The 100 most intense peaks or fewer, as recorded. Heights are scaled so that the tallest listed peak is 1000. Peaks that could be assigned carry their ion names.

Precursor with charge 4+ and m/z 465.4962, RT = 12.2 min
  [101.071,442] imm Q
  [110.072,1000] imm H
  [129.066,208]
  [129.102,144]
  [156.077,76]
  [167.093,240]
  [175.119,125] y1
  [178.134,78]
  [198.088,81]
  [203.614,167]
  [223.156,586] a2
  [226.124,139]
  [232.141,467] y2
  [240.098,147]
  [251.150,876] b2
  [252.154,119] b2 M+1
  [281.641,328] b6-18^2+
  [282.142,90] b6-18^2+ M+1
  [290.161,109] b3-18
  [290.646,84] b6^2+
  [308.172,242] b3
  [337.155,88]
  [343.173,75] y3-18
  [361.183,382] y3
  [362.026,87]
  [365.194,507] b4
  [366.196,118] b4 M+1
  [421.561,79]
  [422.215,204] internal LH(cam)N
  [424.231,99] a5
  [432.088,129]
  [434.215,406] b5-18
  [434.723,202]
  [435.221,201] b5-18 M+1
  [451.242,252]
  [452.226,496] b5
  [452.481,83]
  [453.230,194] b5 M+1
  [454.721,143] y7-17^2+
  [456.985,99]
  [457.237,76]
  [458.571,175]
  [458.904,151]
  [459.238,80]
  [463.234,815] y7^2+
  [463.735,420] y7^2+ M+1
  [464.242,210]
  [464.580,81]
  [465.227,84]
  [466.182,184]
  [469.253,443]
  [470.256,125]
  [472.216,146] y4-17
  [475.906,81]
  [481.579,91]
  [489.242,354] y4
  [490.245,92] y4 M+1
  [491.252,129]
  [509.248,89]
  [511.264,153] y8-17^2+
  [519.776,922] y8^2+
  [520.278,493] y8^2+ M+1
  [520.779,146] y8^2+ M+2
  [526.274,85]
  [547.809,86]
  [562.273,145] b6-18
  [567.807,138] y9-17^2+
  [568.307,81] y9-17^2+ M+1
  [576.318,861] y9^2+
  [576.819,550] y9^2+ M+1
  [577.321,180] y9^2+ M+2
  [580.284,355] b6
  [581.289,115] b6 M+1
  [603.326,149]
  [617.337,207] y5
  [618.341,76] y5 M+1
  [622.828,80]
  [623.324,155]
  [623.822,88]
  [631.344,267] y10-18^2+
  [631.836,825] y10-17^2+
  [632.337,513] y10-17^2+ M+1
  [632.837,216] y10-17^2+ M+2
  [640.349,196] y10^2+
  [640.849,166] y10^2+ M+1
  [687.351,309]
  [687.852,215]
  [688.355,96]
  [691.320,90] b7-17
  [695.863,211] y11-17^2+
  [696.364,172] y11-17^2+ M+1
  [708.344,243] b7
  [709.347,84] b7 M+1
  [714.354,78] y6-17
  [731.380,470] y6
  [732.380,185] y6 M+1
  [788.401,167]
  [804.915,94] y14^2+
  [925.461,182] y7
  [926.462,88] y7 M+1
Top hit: HLGGSQQLLH(cam)NKQEGR (moderate)
Neutral mass: 1857.956 Da

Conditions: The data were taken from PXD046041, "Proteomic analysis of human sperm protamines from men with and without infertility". organism=Homo sapiens. Cleaved with trypsin. Instrument: Orbitrap Fusion Lumos.